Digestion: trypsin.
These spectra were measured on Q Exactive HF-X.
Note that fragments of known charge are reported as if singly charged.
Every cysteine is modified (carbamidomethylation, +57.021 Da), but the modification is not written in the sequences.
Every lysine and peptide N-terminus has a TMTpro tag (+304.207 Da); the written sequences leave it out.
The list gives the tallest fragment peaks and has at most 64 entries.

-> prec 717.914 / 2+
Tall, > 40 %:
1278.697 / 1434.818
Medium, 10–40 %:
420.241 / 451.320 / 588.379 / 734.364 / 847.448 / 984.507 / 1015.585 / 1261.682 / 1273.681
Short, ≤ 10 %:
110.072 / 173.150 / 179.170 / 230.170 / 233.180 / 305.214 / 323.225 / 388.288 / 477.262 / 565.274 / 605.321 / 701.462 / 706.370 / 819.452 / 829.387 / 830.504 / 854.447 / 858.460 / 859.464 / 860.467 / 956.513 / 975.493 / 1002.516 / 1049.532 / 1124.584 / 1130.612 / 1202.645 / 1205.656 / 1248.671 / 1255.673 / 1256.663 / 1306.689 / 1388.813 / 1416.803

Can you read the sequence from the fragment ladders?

A precursor at m/z 717.914 with charge 2+ means a neutral mass of 1433.813 Da.

The y series goes from the C-terminus, and its starting value is water plus a proton (19.018):
y1 451.320: +432.302 = K(+304.21)
y2 588.379: +137.059 = H
y3 701.462: +113.083 = L/I
y4 830.504: +129.042 = E
y6 1015.585: +185.081 = a gap that fits A + N, or G + Q (order open)
Between the last y ion and the whole peptide (MH+): 419.24 = perhaps D, after taking off the terminal +304.21

From the N-terminus, the b series, with one proton (1.007) as its origin:
b1 420.241: +419.234 = perhaps D, after taking off the terminal +304.21
b2 477.262: +57.021 = G
b3 605.321: +128.059 = Q
b4 734.364: +129.043 = E
b5 847.448: +113.084 = L/I
b6 984.507: +137.059 = H
From the end of the b ladder to the whole peptide (MH+, less water): 432.30 = K(+304.21)

Combined: (419.234 Da)GQELHK. These steps give only the mass of each gap. I and L are not distinguished.

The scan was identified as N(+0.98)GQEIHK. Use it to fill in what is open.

(+304.21)-N(+0.98) accounts for the 419.234 gap (calc. 419.234).
Whole peptide: calculated 1433.812 Da, measured 1433.813.

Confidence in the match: 0.99
Annotated peaks:
y1 451.320
y2 588.379
y3 701.462
y4 830.504
y6 1015.585
b1 420.241
b2 477.262
b3 605.321
b4 734.364
b5 847.448
b6 984.507
a4 706.370
a5 819.452
a6 956.513
p 1434.818
H immonium 110.072
tag ion 305.214